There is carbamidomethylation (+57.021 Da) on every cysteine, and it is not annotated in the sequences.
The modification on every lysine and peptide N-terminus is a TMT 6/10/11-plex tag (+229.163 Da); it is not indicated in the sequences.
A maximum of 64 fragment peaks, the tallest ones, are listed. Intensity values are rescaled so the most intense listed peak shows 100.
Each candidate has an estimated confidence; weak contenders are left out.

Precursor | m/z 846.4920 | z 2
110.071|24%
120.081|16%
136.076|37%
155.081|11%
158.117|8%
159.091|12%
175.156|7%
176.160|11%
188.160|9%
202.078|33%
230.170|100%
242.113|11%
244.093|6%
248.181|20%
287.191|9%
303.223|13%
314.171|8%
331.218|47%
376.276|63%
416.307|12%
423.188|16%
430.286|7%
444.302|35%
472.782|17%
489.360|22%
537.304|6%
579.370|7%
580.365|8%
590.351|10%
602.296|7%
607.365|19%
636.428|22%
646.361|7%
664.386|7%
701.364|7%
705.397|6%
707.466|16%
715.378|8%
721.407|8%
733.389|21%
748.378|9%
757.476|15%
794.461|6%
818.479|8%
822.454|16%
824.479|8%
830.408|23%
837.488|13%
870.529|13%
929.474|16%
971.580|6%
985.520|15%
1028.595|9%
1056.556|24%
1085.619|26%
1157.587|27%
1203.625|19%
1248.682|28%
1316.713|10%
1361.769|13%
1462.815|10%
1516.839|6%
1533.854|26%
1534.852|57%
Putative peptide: TIYGGTYAFLK
Confidence: secure
Modifications: only the fixed ones; Explained intensity: 56%; Cleavages seen: 10 of 10; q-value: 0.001; Precursor neutral mass: 1690.969 Da; Residues whose order the peaks leave open: none
Peak identities:
376.276: y1
489.360: y2
636.428: y3
707.466: y4
870.529: y5
971.580: y6
1028.595: y7
1085.619: y8
1248.682: y9
1361.769: y10
331.218: b1
444.302: b2
607.365: b3
664.386: b4
721.407: b5
822.454: b6
985.520: b7
1056.556: b8
1203.625: b9
1316.713: b10
303.223: a1
416.307: a2
579.370: a3
794.461: a6
837.488: precursor-18^2+
120.081: imm. F
136.076: imm. Y
230.170: cleaved tag

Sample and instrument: Source organism: Chryseobacterium sp. P567. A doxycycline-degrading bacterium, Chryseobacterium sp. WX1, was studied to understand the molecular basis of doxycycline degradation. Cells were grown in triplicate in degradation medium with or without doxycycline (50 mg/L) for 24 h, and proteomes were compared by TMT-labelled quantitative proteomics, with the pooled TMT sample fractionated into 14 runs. Experimental condition: strain: WX1; material: cells; time: 24 h; medium: doxycycline degradation medium. Digestion enzyme: trypsin. Data were collected with HCD fragmentation on Orbitrap Exploris 480.